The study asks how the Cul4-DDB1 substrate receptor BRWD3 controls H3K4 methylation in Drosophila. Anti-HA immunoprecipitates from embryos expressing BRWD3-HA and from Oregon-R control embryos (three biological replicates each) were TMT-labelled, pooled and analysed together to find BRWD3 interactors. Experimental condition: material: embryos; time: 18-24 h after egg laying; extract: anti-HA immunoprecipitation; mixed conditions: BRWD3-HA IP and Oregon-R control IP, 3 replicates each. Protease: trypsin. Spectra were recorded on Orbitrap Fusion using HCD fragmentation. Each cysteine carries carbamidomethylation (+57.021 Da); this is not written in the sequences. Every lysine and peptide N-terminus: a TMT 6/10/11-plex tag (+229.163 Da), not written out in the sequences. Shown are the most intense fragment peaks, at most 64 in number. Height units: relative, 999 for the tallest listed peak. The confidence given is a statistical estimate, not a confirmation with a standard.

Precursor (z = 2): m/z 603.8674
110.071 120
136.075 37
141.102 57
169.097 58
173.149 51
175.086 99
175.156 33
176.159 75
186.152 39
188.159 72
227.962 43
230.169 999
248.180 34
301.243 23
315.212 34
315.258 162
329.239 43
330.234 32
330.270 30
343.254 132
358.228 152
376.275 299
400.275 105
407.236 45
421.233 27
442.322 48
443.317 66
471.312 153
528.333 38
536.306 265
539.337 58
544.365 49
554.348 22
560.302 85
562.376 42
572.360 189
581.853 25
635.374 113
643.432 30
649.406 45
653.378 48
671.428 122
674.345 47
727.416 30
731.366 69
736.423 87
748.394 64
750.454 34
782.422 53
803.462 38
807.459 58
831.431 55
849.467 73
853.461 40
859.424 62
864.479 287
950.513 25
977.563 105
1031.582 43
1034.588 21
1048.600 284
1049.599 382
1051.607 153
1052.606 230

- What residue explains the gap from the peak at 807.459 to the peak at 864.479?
  Spacing 57.020 -> glycine (G), residue mass 57.021.

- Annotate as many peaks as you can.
  y1 +K = 376.275, y2 +C = 536.306, y3 +V = 635.374, y4 +T = 736.423, y5 +A = 807.459, y6 +G = 864.479, b1 +L = 343.254, b2 +G = 400.275, b3 +A = 471.312, b4 +T = 572.360, b5 +V = 671.428, b4-H2O = 554.348, a1 = 315.258, a3 = 443.317, a4 = 544.365, a5 = 643.432, cleaved tag = 230.169

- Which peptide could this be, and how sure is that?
  LGATVCK
Assignment confidence: 99%

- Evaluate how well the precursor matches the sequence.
  The error is -0.4 ppm relative to the theoretical m/z of 603.8677.

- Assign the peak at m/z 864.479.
  Ion: y6. m/z: 864.479. Corresponds to the last 6 residues (GATVCK), charge 1+.

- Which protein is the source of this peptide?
  Coronin (pod1, D6W4T8), residues 990 to 996.

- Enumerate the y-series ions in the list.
  y1, y2, y3, y4, y5 and y6.